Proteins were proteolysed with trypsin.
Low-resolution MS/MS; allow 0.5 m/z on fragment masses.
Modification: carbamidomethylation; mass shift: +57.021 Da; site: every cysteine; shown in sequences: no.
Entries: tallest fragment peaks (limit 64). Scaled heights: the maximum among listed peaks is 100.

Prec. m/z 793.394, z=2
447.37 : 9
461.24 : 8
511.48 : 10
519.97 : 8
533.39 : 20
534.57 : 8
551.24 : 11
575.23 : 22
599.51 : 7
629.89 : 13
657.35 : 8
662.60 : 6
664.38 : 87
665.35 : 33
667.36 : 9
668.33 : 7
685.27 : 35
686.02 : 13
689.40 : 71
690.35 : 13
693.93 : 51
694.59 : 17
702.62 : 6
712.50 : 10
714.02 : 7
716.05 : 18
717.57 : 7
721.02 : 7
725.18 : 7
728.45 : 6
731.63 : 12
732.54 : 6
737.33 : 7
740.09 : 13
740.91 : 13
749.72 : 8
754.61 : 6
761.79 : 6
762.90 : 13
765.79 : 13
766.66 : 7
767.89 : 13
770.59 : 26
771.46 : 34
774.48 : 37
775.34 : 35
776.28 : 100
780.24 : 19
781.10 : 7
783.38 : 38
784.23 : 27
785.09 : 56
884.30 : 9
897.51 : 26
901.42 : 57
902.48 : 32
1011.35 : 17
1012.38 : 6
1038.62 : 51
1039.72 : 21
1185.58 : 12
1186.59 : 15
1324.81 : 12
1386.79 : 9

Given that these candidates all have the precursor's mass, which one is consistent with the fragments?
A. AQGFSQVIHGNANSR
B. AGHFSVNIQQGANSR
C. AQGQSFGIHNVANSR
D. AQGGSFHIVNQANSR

Answer: D

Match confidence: 99%
Assignments:
y4	447.37
y9^2	519.97
y5	575.23
b7-18	667.36
b7	685.27
y6	689.40
y6 isotope	690.35
y13^2	693.93
b8-18	780.24
b8-18 isotope	781.10
b9	897.51
y8	901.42
y8 isotope	902.48
b10	1011.35
b10 isotope	1012.38
y9	1038.62
y9 isotope	1039.72
y10	1185.58
b13	1324.81
y13	1386.79